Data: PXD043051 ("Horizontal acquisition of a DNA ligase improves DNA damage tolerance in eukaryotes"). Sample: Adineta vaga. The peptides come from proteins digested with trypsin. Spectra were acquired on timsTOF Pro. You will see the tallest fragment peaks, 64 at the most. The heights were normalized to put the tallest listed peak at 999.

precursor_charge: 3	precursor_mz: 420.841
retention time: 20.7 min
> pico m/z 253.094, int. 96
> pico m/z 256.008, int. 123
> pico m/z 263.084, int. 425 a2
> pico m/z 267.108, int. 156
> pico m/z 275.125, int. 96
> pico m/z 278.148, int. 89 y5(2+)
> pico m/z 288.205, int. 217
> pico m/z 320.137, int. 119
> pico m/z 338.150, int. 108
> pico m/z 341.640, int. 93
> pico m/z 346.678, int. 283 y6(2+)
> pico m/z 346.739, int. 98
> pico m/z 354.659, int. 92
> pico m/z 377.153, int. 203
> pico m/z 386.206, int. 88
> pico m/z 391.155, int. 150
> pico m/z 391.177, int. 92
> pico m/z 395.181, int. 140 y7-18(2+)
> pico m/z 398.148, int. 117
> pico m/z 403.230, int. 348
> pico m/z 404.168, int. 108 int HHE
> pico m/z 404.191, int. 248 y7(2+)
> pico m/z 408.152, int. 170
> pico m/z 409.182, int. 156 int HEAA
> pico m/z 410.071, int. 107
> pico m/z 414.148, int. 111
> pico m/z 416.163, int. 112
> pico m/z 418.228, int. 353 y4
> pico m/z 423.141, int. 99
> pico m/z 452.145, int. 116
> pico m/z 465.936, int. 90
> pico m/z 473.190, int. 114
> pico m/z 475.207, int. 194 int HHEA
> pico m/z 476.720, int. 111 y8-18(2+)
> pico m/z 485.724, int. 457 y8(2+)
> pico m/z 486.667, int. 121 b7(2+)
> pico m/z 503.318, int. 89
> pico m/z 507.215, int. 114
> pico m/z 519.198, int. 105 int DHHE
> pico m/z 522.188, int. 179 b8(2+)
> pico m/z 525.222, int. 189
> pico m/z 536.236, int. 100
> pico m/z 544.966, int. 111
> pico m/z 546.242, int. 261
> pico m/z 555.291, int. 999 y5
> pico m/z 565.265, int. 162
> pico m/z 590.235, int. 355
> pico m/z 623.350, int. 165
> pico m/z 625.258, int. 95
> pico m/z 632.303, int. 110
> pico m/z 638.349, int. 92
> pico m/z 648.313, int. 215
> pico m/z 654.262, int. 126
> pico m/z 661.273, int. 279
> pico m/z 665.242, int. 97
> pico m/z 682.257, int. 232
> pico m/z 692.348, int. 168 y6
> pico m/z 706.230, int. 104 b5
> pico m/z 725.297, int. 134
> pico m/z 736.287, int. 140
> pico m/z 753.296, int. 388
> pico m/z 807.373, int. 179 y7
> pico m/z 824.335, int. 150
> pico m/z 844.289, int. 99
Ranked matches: {"C(pyrocam)FYDHHEAAK": 0.75, "something else": 0.25}